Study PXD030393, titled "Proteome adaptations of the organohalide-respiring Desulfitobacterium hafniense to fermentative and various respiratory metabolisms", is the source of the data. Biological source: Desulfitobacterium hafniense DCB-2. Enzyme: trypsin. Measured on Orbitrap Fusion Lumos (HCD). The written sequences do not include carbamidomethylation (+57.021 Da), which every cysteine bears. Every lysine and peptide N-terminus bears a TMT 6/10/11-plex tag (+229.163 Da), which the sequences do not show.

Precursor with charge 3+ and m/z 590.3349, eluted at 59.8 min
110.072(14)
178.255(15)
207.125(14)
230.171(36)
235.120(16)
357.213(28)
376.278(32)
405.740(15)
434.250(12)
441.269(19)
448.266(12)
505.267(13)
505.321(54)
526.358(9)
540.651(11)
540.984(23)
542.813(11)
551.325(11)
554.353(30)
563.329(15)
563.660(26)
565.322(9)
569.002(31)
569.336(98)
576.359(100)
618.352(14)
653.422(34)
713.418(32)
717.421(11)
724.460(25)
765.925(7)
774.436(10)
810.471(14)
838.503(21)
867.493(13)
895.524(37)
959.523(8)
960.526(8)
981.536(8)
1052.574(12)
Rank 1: M[Oxidation]QLVANGPHAEK 0.99
Calculated mass: 1767.9707 Da
Mass error: +6.9 ppm
Matched intensity: 72%
Backbone bonds with an ion: 10 of 11
Species: Desulfitobacterium hafniense
Order taken from the database: M1-Q2
Ion assignments:
110.072(14) [imm. H]
178.255(15) [n/a]
207.125(14) [int. PH-CO]
230.171(36) [whole tag]
235.120(16) [int. PH]
357.213(28) [y4++]
376.278(32) [y1]
405.740(15) [y5++]
434.250(12) [y6++]
441.269(19) [b2-CH4SO]
448.266(12) [n/a]
505.267(13) [b2]
505.321(54) [y2]
526.358(9) [n/a]
540.651(11) [n/a]
540.984(23) [n/a]
542.813(11) [n/a]
551.325(11) [n/a]
554.353(30) [b3-CH4SO]
563.329(15) [n/a]
563.660(26) [n/a]
565.322(9) [n/a]
569.002(31) [precursor-CH4SO+++]
569.336(98) [n/a]
576.359(100) [y3]
618.352(14) [b3]
653.422(34) [b4-CH4SO]
713.418(32) [y4]
717.421(11) [b4]
724.460(25) [b5-CH4SO]
765.925(7) [n/a]
774.436(10) [n/a]
810.471(14) [y5]
838.503(21) [b6-CH4SO]
867.493(13) [y6]
895.524(37) [b7-CH4SO]
959.523(8) [b7]
960.526(8) [b7 iso1]
981.536(8) [y7]
1052.574(12) [y8]